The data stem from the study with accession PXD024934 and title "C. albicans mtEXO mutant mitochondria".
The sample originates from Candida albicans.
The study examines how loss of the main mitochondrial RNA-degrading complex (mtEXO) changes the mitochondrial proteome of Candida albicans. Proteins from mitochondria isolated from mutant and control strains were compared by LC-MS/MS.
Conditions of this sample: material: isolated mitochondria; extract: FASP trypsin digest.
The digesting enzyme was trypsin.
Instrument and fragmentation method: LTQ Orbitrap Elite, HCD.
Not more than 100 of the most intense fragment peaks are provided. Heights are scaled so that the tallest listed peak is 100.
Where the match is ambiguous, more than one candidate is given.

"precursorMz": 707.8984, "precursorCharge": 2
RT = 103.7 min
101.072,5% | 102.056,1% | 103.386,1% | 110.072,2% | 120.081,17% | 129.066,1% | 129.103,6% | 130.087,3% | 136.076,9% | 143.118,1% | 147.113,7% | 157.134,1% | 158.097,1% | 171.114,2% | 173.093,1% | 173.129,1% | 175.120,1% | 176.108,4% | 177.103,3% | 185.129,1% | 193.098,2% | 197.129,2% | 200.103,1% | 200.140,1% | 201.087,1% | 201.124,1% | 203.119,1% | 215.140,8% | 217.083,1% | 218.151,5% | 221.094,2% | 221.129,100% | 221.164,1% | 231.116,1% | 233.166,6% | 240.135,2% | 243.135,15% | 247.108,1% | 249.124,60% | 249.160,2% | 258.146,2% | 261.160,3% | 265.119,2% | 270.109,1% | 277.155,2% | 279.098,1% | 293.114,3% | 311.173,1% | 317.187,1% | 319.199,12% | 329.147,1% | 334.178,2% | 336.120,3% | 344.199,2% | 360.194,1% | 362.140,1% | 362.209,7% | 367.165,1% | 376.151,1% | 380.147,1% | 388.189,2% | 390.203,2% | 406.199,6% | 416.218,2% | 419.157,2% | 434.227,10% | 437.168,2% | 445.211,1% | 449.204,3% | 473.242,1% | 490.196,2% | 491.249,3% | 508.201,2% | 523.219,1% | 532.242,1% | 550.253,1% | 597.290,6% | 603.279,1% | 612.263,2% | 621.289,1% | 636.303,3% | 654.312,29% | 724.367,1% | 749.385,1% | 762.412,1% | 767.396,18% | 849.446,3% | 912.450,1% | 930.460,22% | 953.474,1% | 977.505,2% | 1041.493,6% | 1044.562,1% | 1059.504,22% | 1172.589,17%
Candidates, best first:
1. LGSLNAEIVELEK - 90%
Chemical formula: C62H107N15O22
Backbone bonds with an ion: 4 of 12
Protein: Cta3p (CTA3, A0A1D8PF53)
Organism: Candida albicans
Order taken from the database: L1-G2, N5-E12
Ions assigned: y1 = 147.11, y1-H2O = 129.10, y1-NH3 = 130.09, b3 = 258.15, b2 = 171.11, b3-H2O = 240.14, immonium E = 102.06, a2 = 143.12, y9 = 1044.56